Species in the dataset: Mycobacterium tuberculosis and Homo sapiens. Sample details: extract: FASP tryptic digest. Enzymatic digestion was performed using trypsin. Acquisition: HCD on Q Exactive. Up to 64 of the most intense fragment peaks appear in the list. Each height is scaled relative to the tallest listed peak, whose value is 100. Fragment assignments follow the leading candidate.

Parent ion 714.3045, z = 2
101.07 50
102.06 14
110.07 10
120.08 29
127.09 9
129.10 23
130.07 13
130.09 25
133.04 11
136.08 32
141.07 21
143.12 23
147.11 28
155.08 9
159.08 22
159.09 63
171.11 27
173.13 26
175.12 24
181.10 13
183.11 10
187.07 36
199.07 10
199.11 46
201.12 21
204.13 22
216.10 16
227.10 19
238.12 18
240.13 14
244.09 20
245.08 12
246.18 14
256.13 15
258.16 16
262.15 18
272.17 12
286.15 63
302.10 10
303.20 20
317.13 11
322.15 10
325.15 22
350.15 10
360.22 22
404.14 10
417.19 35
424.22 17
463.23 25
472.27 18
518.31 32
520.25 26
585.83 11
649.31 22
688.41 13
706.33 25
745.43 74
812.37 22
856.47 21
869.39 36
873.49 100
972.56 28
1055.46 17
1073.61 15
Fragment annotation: 147.11 is y1 +K, 246.18 is y2 +V, 303.20 is y3 +G, 463.23 is y4 +C[Carbamidomethyl], 649.31 is y5 +W, 812.37 is y6 +Y, 187.07 is b2 +AD, 129.10 is y1-H2O, 130.09 is y1-NH3, 159.08 is a2, 317.13 is int C[Carbamidomethyl]GV, 404.14 is int WC[Carbamidomethyl]G, 133.04 is imm C(cam), 136.08 is imm Y, 159.09 is imm W
Top hit: ADE[Carbamidomethyl]GWYWC[Carbamidomethyl]GVK - 35%; else [Carbamidomethyl]-ADEGWYWC[Carbamidomethyl]GVK - 10%
Too few site-determining ions to place the modification firmly.
Precursor neutral mass: 1426.594 Da